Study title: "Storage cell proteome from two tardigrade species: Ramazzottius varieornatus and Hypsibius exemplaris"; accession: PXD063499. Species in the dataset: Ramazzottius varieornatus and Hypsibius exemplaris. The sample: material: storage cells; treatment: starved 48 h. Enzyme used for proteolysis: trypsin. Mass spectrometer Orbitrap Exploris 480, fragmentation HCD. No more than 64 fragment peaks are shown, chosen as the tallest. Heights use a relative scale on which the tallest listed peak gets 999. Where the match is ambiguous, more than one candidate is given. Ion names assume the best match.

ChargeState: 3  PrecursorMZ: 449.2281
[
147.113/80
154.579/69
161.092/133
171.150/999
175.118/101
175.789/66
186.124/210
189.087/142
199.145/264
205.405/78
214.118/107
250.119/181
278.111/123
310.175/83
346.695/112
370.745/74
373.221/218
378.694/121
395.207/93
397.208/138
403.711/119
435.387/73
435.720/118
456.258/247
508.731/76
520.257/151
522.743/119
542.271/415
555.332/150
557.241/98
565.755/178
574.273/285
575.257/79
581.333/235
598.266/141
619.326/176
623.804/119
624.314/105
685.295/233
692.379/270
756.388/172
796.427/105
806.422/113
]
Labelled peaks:
175.118 → y1 +R
373.221 → y3 +PT
520.257 → y4 +M(+15.99)
619.326 → y5 +V
756.388 → y6 +H
378.694 → y6²⁺
435.720 → y7²⁺ +N
574.273 → y9²⁺ +NY
623.804 → y10²⁺ +V
199.145 → b2 +VV
456.258 → y4-CH4SO
346.695 → y6-CH4SO²⁺
508.731 → y8-NH3²⁺
542.271 → y9-CH4SO²⁺
565.755 → y9-NH3²⁺
171.150 → a2
186.124 → internal VN-CO
214.118 → internal VN
Interpretation: VVNYNHVM(+15.99)PTR
Match confidence: secure, 99%
Formula: C58H92N18O17S
Intensity explained: 57%
Bonds covered: 8 of 10
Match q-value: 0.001
Species: Hypsibius exemplaris
Precursor neutral mass: 1344.662 Da